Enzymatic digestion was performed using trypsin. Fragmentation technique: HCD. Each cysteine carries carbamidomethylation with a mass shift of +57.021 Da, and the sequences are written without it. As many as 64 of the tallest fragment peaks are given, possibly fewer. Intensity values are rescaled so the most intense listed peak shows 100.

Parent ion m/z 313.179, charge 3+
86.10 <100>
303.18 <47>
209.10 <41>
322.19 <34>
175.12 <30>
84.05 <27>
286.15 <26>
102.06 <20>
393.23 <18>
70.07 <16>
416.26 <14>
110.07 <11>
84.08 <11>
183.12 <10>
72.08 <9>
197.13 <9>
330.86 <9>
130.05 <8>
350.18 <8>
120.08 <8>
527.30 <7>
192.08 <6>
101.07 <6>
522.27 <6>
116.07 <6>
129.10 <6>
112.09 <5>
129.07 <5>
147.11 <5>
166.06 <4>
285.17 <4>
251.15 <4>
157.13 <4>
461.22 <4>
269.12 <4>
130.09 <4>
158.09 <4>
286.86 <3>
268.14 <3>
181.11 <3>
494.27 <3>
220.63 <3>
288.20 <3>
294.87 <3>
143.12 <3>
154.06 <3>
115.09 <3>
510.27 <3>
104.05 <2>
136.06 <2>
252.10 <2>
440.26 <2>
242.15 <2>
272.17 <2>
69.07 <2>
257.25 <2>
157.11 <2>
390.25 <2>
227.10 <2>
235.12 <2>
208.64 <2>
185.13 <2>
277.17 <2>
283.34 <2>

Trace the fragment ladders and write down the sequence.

Charge 3+ and m/z 313.179 put the neutral mass of the precursor at 936.515 Da.

Here is the y series, read from the C-terminus and starting from water plus a proton (19.018):
y1 175.12: +156.10 = R
y2 303.18: +128.06 = Q
y3 416.26: +113.08 = L/I
From the last y ion to the whole peptide (MH+): 521.26 = a gap, left open

The b ions, taken from the N-terminus, build up from a proton (1.007):
b2 209.10: +208.09 = maybe A + H; order not shown
b3 322.19: +113.09 = L/I
b4 393.23: +71.04 = A
b5 522.27: +129.04 = E
MH+ - H2O - last b ion: 397.24 = a gap, left open

Partial sequence: [208.09]LAELQR. Any L could be I.

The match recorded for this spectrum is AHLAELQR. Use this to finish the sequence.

Gap 208.09 -> AH (208.096)
Whole peptide: calculated 936.514 Da, measured 936.515.

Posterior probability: 0.99
Fragment ions: 84.05 is immonium E-H2O, 86.10 is immonium L/I, 101.07 is immonium Q, 102.06 is immonium E, 110.07 is immonium H, 112.09 is immonium R-NH3, 157.11 is y1-H2O, 157.13 is int. LA-CO, 158.09 is y1-NH3, 175.12 is y1, 181.11 is a2, 185.13 is int. LA, 208.64 is y3++, 209.10 is b2, 242.15 is int. LQ, 251.15 is int. HL, 285.17 is y2-H2O, 286.15 is y2-NH3, 303.18 is y2, 322.19 is b3, 393.23 is b4, 416.26 is y3, 494.27 is a5, 522.27 is b5, 527.30 is y4-H2O